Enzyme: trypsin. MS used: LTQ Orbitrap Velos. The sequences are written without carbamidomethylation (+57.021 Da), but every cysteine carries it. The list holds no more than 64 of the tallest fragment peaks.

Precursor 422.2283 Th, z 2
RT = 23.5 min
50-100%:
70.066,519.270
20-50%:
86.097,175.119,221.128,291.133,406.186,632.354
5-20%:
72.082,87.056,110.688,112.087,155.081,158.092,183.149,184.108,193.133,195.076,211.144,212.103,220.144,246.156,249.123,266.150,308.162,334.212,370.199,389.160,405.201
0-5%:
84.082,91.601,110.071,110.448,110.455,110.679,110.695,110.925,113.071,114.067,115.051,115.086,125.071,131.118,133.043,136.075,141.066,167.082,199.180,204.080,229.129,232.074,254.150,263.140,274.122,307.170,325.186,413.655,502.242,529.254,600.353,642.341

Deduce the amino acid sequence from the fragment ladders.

Precursor m/z = 422.2283, charge = 2+, neutral mass = 842.442 Da.

y ladder, read from the C-terminal end, beginning with water plus a proton (19.018):
y1 175.119: +156.101 = R
y2 246.156: +71.037 = A
y3 406.186: +160.030 = C(+57.02)
y4 519.270: +113.084 = L/I
y5 632.354: +113.084 = L/I
What remains between the final y ion and the whole peptide (MH+)? 211.10 = a gap that may be N + P (this step gives no order)

The b ions, taken from the N-terminus, build up from a proton (1.007):
b2 212.103: +211.096 = a gap that may be N + P (this step gives no order)
b3 325.186: +113.083 = L/I

Sequence with mass gaps: [211.096]LLCAR. L stands for leucine or isoleucine, which have the same mass.

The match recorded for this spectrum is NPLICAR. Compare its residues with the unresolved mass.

The gap of 211.096 is NP, calculated 211.096.
Total: 842.443 Da calculated, 842.442 Da from the precursor.

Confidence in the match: almost certain, 99%
Ion assignments: 70.066 = imm(P), 519.270 = y4, 86.097 = imm(L/I), 406.186 = y3, 175.119 = y1, 632.354 = y5, 183.149 = internal-PL-CO, 246.156 = y2, 389.160 = y3-NH3, 308.162 = b3-NH3, 195.076 = b2-NH3, 211.144 = internal-PL, 87.056 = a1, 158.092 = y1-NH3, 184.108 = a2, 212.103 = b2, 112.087 = imm(R-NH3), 133.043 = imm(C(cam)), 502.242 = y4-NH3, 232.074 = internal-CA, 229.129 = y2-NH3, 274.122 = internal-IC, 325.186 = b3, 204.080 = internal-CA-CO